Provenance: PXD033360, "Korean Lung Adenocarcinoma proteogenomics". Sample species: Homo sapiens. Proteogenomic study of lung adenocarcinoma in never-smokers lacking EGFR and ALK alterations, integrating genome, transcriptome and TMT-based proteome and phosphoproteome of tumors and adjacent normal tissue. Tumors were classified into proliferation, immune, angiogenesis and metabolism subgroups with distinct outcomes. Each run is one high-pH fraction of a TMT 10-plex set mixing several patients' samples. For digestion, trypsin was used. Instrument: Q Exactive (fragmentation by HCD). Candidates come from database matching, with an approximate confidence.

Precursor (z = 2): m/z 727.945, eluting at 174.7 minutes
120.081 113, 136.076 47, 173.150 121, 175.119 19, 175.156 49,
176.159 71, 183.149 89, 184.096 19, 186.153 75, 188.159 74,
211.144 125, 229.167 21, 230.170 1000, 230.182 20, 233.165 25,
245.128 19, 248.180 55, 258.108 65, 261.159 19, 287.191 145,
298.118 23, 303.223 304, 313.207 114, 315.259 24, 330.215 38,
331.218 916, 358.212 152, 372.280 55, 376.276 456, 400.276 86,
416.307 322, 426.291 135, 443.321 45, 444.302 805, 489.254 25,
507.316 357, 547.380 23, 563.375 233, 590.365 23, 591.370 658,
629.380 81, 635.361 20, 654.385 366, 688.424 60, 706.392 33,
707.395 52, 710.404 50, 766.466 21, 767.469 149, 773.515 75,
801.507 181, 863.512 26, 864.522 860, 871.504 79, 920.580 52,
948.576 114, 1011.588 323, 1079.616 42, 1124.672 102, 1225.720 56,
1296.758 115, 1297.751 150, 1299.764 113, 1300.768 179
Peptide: (tmt)-TIFPLFMK(tmt)
Reliability: 99%
Not ruled out: none
Modified residues: a TMT 6/10/11-plex tag on the N-terminus and a TMT 6/10/11-plex tag on K8; Calculated mass: 1453.8773 Da; Matched intensity: 79%; Bond coverage: 7 of 7; Source protein: Beta-catenin-like protein 1 (CTNNBL1, Q8WYA6); Residues: 381-388; Observed mass: 1453.875 Da
Identified fragments:
- 376.276: y1
- 507.316: y2
- 654.385: y3
- 767.469: y4
- 864.522: y5
- 1011.588: y6
- 1124.672: y7
- 331.218: b1
- 444.302: b2
- 591.370: b3
- 688.424: b4
- 801.507: b5
- 948.576: b6
- 1079.616: b7
- 426.291: b2-H2O
- 303.223: a1
- 416.307: a2
- 563.375: a3
- 773.515: a5
- 920.580: a6
- 183.149: internal PL-CO
- 211.144: internal PL
- 233.165: internal IF-CO
- 245.128: internal FP
- 261.159: internal IF
- 358.212: internal IFP
- 489.254: internal PLFM
- 120.081: imm(F)
- 230.170: tag ion